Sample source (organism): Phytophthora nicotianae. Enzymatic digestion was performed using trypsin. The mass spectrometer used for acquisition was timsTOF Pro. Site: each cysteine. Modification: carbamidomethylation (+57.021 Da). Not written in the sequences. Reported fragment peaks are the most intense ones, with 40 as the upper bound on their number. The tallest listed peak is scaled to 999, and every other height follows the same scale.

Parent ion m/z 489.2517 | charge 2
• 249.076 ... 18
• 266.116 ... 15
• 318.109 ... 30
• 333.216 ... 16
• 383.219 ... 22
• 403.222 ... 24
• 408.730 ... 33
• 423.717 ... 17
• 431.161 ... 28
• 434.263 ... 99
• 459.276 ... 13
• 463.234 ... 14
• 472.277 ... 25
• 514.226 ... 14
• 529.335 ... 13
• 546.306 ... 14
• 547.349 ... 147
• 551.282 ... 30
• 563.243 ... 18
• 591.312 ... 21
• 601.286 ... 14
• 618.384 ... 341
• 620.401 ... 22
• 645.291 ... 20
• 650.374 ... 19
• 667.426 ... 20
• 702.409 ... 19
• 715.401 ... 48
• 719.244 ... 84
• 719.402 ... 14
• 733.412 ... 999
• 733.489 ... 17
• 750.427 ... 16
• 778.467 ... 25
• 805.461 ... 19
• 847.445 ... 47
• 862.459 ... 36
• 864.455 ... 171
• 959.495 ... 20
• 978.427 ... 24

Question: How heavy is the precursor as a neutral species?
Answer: The value is 976.489 Da, the product of (m/z − 1.00728) and 2.

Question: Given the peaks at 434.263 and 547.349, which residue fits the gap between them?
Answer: Measured gap 113.086 versus residue mass 113.084: a match to leucine or isoleucine (L/I).

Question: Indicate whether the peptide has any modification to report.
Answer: Yes, the peptide carries acetylation on the N-terminus.

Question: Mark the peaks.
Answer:
333.22 → y3
434.26 → y4
547.35 → y5
618.38 → y6
733.41 → y7
864.46 → y8
431.16 → b4
645.29 → b6
529.34 → y5-H2O
715.40 → y7-H2O

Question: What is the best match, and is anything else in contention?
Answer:
1. [+42.0106]-AMDAITSVK (99%)

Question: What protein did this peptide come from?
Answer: Aldehyde dehydrogenase (AM587_10002174, A0A0W8CKT3), residues 2 to 10; the same sequence is also encoded elsewhere (other genes: 1).